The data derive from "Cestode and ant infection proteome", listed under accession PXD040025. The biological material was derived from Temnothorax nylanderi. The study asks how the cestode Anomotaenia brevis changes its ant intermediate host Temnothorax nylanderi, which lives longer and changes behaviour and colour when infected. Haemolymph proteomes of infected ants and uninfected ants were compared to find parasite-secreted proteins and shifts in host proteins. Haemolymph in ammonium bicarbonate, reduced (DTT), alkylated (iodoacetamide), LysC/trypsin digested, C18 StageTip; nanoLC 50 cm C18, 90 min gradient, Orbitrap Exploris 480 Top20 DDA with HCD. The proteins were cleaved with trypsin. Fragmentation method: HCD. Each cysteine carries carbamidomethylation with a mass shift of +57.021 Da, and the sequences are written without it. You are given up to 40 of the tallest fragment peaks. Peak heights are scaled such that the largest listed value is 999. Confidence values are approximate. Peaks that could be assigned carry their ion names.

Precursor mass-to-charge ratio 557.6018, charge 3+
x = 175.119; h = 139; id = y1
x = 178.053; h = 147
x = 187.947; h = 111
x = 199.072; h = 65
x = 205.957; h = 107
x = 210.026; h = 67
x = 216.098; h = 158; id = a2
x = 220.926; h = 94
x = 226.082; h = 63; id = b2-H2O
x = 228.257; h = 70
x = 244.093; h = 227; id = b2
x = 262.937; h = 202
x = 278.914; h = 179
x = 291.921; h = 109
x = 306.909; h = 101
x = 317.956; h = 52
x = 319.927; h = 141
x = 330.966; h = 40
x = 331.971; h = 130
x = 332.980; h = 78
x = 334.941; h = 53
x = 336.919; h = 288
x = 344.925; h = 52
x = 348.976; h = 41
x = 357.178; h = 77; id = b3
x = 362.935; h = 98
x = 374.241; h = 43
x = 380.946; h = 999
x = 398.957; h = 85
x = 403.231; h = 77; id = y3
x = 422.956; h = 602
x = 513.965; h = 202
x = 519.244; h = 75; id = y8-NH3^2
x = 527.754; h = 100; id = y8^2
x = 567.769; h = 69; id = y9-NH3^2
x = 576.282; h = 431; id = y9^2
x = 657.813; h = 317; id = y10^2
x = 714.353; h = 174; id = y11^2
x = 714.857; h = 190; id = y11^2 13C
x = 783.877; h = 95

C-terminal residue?
It is arginine (R).

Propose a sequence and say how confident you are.
#1 NEIYPHQDRDVER | 99%

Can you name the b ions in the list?
b2 and b3.

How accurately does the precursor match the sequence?
The theoretical m/z is 557.6009, which gives an error of +1.6 ppm.

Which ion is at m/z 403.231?
Peak at m/z 403.231, assigned y3: the last 3 residues (VER), charge 1+.

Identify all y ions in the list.
y1, y3, y8, y9, y10 and y11.